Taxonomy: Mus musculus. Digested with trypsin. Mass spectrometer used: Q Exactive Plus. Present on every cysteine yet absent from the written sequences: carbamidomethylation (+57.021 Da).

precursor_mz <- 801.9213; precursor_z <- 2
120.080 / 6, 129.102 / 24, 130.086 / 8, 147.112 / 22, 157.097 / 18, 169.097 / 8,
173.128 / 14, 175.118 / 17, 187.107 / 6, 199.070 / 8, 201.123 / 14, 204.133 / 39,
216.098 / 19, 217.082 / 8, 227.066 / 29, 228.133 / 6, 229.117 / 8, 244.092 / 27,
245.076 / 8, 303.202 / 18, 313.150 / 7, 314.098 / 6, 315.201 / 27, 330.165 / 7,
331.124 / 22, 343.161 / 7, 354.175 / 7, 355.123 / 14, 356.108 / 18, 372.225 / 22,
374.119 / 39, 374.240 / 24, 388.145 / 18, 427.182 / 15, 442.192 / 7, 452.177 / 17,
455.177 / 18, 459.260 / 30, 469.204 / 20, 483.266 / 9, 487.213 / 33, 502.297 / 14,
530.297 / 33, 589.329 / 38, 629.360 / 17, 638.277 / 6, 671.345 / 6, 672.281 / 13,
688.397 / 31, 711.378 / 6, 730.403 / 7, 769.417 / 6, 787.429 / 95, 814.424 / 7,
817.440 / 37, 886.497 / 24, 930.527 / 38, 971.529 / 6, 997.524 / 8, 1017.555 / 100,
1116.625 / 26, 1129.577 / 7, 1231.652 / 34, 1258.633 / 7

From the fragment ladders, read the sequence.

The neutral mass is 1601.828 Da for the 2+ precursor at m/z 801.9213.

y ions read from the C-terminal end; the starting point is water plus a proton (19.018):
y1 147.112: +128.094 = K
y2 204.133: +57.021 = G
y3 303.202: +99.069 = V
y4 374.240: +71.038 = A
y5 502.297: +128.057 = Q
y6 589.329: +87.032 = S
y7 688.397: +99.068 = V
y8 817.440: +129.043 = E
y9 930.527: +113.087 = L/I
y10 1017.555: +87.028 = S
y11 1116.625: +99.070 = V
y12 1231.652: +115.027 = D
MH+ - last y ion: 371.18 = unidentified residues

b ions read from the N-terminal end; the starting point is a proton (1.007):
b(n) 157.097: +156.090 = a gap consistent with R, or G + V
b(n) 487.213: +330.116 = unidentified residues

b 157.097 plus y 1231.652 differs from the neutral mass plus two protons by 215.09 = a gap consistent with N + T, or Q + S

So far the sequence reads (156.090 Da)(215.09 Da)DVSLEVSQAVGK, with masses in place of the unread parts. Leu and Ile weigh the same, so both are written L.

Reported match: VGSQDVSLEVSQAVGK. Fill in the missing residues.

Gap 156.090 -> VG (156.090)
Gap 215.09 -> SQ (215.091)
Whole peptide: calculated 1601.826 Da, measured 1601.828.

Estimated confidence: high, 99%
Fragment assignments: {"129.102": "a2+", "130.086": "y1-NH3+", "147.112": "y1+", "157.097": "b2+", "173.128": "internal SL-CO", "187.107": "y2-NH3+", "201.123": "internal SL", "204.133": "y2+", "216.098": "internal SQ", "228.133": "internal AVG", "229.117": "internal EV", "244.092": "internal QD", "303.202": "y3+", "330.165": "internal SLE", "331.124": "internal SQD", "343.161": "internal QDV", "354.175": "b4-H2O+", "374.240": "y4+", "388.145": "internal GSQD", "469.204": "b5-H2O+", "487.213": "b5+", "502.297": "y5+", "589.329": "y6+", "688.397": "y7+", "817.440": "y8+", "930.527": "y9+", "1017.555": "y10+", "1116.625": "y11+", "1231.652": "y12+"}